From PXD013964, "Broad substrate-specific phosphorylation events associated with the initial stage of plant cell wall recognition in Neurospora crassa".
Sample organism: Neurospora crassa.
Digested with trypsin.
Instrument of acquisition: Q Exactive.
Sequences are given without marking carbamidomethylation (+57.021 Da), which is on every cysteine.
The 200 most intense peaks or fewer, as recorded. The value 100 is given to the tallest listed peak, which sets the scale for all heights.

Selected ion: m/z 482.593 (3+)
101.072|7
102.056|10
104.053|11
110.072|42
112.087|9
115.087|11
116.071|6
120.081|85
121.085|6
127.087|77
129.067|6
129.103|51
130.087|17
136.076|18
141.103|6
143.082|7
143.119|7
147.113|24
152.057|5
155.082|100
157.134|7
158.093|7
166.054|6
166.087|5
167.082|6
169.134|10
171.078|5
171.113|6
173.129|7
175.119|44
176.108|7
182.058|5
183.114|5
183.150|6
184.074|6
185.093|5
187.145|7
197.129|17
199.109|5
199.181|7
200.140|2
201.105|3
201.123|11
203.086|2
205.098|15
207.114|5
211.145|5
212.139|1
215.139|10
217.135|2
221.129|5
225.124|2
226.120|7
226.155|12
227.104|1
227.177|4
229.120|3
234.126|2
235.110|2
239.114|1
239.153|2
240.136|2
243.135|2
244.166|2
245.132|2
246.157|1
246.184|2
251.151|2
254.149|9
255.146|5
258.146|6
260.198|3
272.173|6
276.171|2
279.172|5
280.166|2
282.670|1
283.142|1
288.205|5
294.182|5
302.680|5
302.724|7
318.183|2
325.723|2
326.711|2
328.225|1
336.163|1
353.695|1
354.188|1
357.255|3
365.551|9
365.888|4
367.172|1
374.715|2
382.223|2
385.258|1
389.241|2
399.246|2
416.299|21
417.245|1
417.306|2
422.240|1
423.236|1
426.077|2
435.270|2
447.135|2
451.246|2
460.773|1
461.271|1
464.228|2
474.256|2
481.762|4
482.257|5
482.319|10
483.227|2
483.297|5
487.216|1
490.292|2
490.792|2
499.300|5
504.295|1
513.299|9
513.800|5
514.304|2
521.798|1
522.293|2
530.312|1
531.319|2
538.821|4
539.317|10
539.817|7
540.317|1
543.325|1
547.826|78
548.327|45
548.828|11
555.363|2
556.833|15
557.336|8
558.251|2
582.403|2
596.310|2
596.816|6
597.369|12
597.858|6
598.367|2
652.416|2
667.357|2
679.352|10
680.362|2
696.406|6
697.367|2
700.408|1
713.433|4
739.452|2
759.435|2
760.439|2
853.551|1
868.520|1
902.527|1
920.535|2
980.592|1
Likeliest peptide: GPVPQRS[Phospho]LDKLR (99%)
Modifications: phosphorylation on S7
Theoretical neutral mass: 1444.7552 Da
Matched intensity: 38%
Species: Neurospora crassa
Measured neutral mass: 1444.757 Da
Order not shown by the fragments: G1-P2, P4-R6, S7-L8
Ions assigned: 155.082 -> b2; 547.826 -> y9-H3PO4++; 127.087 -> a2; 548.327 -> y9-H3PO4++ isotope; 175.119 -> y1; 416.299 -> y3; 226.155 -> a3; 597.369 -> y10-H3PO4++; 548.828 -> y9-H3PO4++ 2nd isotope; 112.087 -> R-NH3 immonium; 254.149 -> b3; 158.093 -> y1-NH3; 101.072 -> Q immonium; 596.816 -> y9++; 499.300 -> y8-H3PO4++; 294.182 -> int. PVP; 288.205 -> y2; 713.433 -> y6-H3PO4; 318.183 -> b6++; 435.270 -> y7-H3PO4++; 417.306 -> y3 isotope; 200.140 -> y3-NH3++; 531.319 -> y4; 382.223 -> int. PQR; 422.240 -> int. PVPQ